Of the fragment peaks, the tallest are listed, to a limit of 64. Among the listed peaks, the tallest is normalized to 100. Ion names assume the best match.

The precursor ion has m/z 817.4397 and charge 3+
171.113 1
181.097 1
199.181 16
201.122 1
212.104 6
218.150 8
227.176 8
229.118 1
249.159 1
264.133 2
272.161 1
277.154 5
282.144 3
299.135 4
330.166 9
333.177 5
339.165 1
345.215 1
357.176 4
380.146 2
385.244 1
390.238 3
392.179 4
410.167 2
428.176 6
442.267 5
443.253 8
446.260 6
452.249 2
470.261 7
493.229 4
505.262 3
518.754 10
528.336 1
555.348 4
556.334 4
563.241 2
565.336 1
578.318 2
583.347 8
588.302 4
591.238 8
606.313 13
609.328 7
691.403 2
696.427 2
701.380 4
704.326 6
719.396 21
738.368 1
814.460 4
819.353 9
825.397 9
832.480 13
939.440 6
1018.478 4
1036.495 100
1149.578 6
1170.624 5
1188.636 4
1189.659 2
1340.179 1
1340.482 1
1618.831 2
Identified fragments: 218.15 is y2; 333.18 is y3; 446.26 is y4; 609.33 is y5; 738.37 is y6; 825.40 is y7; 939.44 is y8; 1036.50 is y9; 518.75 is y9^2; 1149.58 is y10; 1618.83 is y15; 227.18 is b2; 443.25 is b4; 556.33 is b5; 719.40 is b6; 832.48 is b7; 201.12 is y2-17; 1018.48 is y9-18; 701.38 is b6-18; 199.18 is a2; 528.34 is a5; 691.40 is a6; 171.11 is int(GL); 212.10 is int(PN); 229.12 is int(DL); 249.16 is int(LY-28); 272.16 is int(TGL); 277.15 is int(LY); 299.14 is int(PNS); 330.17 is int(ITD); 357.18 is int(PTTG); 380.15 is int(SEY); 385.24 is int(TGLI); 390.24 is int(LYL); 392.18 is int(DLY); 428.18 is int(PNSE); 470.26 is int(PTTGL); 493.23 is int(TDLY); 505.26 is int(DLYL); 583.35 is int(PTTGLI); 591.24 is int(PNSEY); 704.33 is int(PNSEYI)
Peptide candidates:
1. IITDLYLPTTGLIPNSEYIDAK: 0.99
Error: -0.8 ppm
Matched intensity: 82%
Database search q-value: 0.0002
Taxon: Verticillium dahliae
Observed mass: 2449.297 Da
Stretches of unproven order: T3-D4, P8-L12, A21-K22

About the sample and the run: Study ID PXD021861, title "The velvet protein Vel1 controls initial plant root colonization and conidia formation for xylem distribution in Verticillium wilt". Sample origin: Verticillium dahliae JR2. The digest was prepared with trypsin. Source instrument: Q Exactive HF. Multiply charged fragments may be listed at their singly charged m/z, since the data were charge-deconvoluted.